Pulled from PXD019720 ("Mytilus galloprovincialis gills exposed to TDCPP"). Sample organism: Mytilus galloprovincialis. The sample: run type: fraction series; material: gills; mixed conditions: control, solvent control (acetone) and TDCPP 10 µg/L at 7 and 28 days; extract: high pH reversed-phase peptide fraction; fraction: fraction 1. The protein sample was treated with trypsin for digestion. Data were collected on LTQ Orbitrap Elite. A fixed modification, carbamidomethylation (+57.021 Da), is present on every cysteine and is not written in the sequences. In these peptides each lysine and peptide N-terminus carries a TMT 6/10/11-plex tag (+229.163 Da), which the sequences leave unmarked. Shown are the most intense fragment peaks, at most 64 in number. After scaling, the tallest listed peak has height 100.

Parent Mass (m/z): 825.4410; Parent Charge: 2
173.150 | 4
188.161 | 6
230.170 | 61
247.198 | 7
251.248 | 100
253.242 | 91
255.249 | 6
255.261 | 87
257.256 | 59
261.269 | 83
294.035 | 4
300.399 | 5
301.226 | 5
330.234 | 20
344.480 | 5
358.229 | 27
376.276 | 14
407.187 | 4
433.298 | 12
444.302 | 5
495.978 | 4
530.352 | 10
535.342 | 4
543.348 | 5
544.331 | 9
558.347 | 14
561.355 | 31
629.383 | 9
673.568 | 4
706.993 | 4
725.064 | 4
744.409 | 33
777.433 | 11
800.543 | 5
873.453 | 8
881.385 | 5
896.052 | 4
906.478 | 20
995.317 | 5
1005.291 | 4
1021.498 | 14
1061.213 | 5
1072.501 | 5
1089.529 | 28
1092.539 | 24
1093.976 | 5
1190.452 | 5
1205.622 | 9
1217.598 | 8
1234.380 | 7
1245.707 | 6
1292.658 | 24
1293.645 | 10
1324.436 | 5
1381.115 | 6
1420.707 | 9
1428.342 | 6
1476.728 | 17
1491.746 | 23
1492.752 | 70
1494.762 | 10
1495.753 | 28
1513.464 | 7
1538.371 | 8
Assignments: y(1) +K = 376.28, y(2) +G = 433.30, y(3) +Q = 561.36, y(5) +TD = 777.43, y(6) +E = 906.48, y(7) +D = 1021.50, y(8) +A = 1092.54, y(9) +I = 1205.62, y(10) +S = 1292.66, b(1) +Q = 358.23, b(3) +SI = 558.35, b(4) +A = 629.38, b(5) +D = 744.41, b(6) +E = 873.45, b(8) +TD = 1089.53, y(3)-H2O = 543.35, y(3)-NH3 = 544.33, b(8)-NH3 = 1072.50, a(1) = 330.23, a(3) = 530.35, whole tag = 230.17
Candidates: {"QSIADETDQGK": "99%"}
Formula: C63[13C]8H118N16[15N]2O26; Mass error: +0.0 ppm; Explained intensity: 34%; Cleavages seen: 9 of 10; Neutral mass: 1648.867 Da